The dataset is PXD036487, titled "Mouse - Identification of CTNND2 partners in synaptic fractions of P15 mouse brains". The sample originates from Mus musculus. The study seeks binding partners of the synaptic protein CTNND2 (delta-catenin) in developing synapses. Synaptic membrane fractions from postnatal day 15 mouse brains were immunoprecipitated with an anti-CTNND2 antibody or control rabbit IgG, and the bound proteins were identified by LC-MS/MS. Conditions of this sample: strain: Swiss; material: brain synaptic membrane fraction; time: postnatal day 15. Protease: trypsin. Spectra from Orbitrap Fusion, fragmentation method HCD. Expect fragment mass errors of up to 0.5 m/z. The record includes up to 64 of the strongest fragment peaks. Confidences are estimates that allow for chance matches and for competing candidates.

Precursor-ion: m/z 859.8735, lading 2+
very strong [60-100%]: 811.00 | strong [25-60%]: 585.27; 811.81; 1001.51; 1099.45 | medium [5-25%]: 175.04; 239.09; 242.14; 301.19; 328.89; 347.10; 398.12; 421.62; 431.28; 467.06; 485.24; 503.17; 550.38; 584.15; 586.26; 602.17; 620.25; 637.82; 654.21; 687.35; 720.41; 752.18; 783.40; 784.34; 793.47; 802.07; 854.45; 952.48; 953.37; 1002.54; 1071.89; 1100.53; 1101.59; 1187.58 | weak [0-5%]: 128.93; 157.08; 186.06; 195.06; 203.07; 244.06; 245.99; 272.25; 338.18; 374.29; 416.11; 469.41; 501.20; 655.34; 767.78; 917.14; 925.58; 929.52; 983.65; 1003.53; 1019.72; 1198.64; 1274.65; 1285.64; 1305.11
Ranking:
#1 DSGSSSVFAES(ph)PGGKAR, 99%
Monoisotopic mass: 1717.7309 Da
Mass error: +0.9 ppm
Explained intensity: 67%
Cleavages seen: 11 of 16
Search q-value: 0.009
From protein: SRC kinase signaling inhibitor 1 (Srcin1, Q9QWI6)
Species: Mus musculus
Precursor neutral mass: 1717.732 Da
Order not shown by the fragments: D1-S2, G3-S4, A9-E10, P12-G13, A16-R17
Ion assignments: 157.08 y1-H2O | 175.04 y1 or a2 | 203.07 b2 | 242.14 b3-H2O | 245.99 y2 | 347.10 b4 | 374.29 y3 | 416.11 b5-H2O | 431.28 y4 | 501.20 y10-H3PO4^2 | 503.17 b6-H2O | 550.38 y10^2 | 585.27 y6 | 586.26 y6 isotope | 602.17 b7-H2O | 620.25 b7 | 637.82 y13-H3PO4^2 | 654.21 y7-H3PO4 | 752.18 y7 | 783.40 y8-H3PO4 | 784.34 y8-H3PO4 isotope | 793.47 y16-H2O^2 | 811.00 parent-H3PO4^2 | 854.45 y9-H3PO4 | 952.48 y9 | 953.37 y9 isotope | 1001.51 y10-H3PO4 | 1002.54 y10-H3PO4 isotope | 1099.45 y10 | 1187.58 y12-H3PO4 | 1198.64 y11 | 1274.65 y13-H3PO4 | 1285.64 y12